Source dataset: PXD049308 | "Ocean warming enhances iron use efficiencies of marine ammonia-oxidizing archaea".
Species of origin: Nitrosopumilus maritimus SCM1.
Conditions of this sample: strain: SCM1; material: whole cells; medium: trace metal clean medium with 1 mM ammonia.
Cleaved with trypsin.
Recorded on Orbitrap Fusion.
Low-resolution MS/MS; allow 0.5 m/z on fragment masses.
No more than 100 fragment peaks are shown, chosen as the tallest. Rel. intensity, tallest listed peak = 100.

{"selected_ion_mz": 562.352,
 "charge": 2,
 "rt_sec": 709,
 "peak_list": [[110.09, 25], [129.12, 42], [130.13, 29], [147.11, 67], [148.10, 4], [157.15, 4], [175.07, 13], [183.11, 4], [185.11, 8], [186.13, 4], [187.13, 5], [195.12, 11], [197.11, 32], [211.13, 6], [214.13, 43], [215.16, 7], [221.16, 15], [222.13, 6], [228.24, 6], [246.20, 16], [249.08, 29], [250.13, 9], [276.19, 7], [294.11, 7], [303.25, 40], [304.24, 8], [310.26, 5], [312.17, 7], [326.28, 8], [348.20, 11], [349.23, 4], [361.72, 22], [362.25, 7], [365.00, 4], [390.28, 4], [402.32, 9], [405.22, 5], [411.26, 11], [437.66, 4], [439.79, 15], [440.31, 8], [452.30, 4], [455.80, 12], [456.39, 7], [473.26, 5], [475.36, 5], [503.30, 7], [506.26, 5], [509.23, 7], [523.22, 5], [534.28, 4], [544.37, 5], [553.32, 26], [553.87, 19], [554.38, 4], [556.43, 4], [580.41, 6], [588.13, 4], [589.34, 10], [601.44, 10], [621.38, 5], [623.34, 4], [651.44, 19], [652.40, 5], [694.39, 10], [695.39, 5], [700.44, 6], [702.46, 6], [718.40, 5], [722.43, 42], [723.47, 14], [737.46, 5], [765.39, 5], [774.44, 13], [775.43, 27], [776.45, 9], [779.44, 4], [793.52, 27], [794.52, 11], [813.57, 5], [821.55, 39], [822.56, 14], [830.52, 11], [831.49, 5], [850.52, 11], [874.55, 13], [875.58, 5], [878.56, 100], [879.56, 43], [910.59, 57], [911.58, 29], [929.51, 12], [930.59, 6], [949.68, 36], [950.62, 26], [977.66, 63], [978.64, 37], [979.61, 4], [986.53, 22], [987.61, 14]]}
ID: GRPLVGAAVGVK
Confidence: 99%
Formula: C50H90N16O13
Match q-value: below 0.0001
Protein match: Inosine-5'-monophosphate dehydrogenase (guaB, A9A5Y7)
Species: Nitrosopumilus maritimus
Residues the ladder does not order: G1-R2
Fragment matches:
m/z 129.12: y1-H2O
m/z 147.11: y1
m/z 197.11: b2-NH3
m/z 214.13: b2
m/z 228.24: y2-H2O
m/z 246.20: y2
m/z 294.11: b3-NH3
m/z 303.25: y3
m/z 361.72: b8++
m/z 402.32: y4
m/z 411.26: b9++
m/z 439.79: b10++
m/z 455.80: y10++
m/z 473.26: y5
m/z 506.26: b5-NH3
m/z 544.37: y6
m/z 553.32: precursor-H2O++
m/z 580.41: b6
m/z 601.44: y7
m/z 651.44: b7
m/z 652.40: b7 isotope
m/z 700.44: y8
m/z 722.43: b8
m/z 723.47: b8 isotope
m/z 793.52: a9
m/z 813.57: y9
m/z 821.55: b9
m/z 822.56: b9 isotope
m/z 850.52: a10
m/z 878.56: b10
m/z 879.56: b10 isotope
m/z 910.59: y10
m/z 911.58: y10 isotope
m/z 977.66: b11
m/z 978.64: b11 isotope